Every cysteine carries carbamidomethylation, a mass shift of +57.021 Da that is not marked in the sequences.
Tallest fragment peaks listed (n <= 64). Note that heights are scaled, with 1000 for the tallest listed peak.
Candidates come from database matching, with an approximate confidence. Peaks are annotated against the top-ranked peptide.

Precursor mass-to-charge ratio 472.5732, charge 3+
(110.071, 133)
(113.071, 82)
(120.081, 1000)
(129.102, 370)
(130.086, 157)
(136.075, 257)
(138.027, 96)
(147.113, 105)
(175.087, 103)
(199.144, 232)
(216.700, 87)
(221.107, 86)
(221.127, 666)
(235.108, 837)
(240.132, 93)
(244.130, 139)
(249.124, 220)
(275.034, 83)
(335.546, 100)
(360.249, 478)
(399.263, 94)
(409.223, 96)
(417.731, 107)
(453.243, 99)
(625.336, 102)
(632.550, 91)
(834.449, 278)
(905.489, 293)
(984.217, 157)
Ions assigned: y1 147.113, y7 834.449, y7^2 417.731, y8 905.489, y8^2 453.243, y1-H2O 129.102, y1-NH3 130.086, y2-H2O 244.130, y7-NH3^2 409.223, a2 235.108, internal FT-CO 221.127, internal FT 249.124, F immonium 120.081
Possible identities: {"DFTFATTLEKDK": "90%"}
Formula: C64H98N14O22
Calculated mass: 1414.6980 Da
Backbone bonds with an ion: 3 of 11
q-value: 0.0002
Protein match: Esterase (SAMN05444388_106116, A0A1M5Q0I7)
Location: 115-126
Organism: Flavobacterium johnsoniae
Measured neutral mass: 1414.698 Da
Residues whose order the peaks leave open: D1-F4, T6-D11

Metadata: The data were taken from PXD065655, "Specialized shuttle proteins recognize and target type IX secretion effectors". Species sampled: Flavobacterium johnsoniae. The sample: strain: CJ1827 (streptomycin-resistant derivative of ATCC 17061); material: cell lysate; medium: Casitone Yeast Extract (CYE); extract: anti-GFP co-immunoprecipitation after DSSO cross-linking. Digestion was done with trypsin. MS instrument: Q Exactive Plus. These are deconvoluted peaks, so an ion of higher charge, the precursor included, can appear at its 1+ m/z.